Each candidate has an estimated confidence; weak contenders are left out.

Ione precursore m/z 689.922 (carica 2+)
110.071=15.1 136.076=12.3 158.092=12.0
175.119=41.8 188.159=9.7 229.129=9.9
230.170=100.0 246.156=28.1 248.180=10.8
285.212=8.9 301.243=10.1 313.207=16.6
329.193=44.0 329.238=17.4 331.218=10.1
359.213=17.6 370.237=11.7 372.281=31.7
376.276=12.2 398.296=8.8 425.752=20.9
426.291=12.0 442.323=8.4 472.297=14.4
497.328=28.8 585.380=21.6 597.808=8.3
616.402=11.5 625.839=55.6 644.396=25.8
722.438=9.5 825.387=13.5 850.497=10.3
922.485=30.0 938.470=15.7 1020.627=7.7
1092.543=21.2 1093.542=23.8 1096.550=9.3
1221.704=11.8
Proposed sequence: [TMT6plex]-ELLHQIIQR - 0.99
Calculated mass: 1377.8295 Da
Backbone bonds with an ion: 6 of 8
From protein: Tumor necrosis factor alpha-induced protein 8 (TNFAIP8, A0A4X1U9F7)
Taxon: Sus scrofa
Precursor neutral mass: 1377.829 Da
Peak identities: 110.071 = immonium H | 158.092 = y1-NH3 | 175.119 = y1 | 230.170 = tag ion | 331.218 = a1 | 359.213 = b1 | 425.752 = b5++ | 472.297 = b2 | 585.380 = b3 | 722.438 = b4 | 850.497 = b5 | 1020.627 = y8

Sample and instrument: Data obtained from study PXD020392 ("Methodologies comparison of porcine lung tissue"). The analysed material came from Sus scrofa domesticus. Sample details: material: lung tissue; tmt mix: control and hydrogen sulfide inhalation lung samples; fraction: fraction 4. The peptides result from digestion with trypsin. MS2 spectra: HCD, acquired on Orbitrap Fusion Lumos.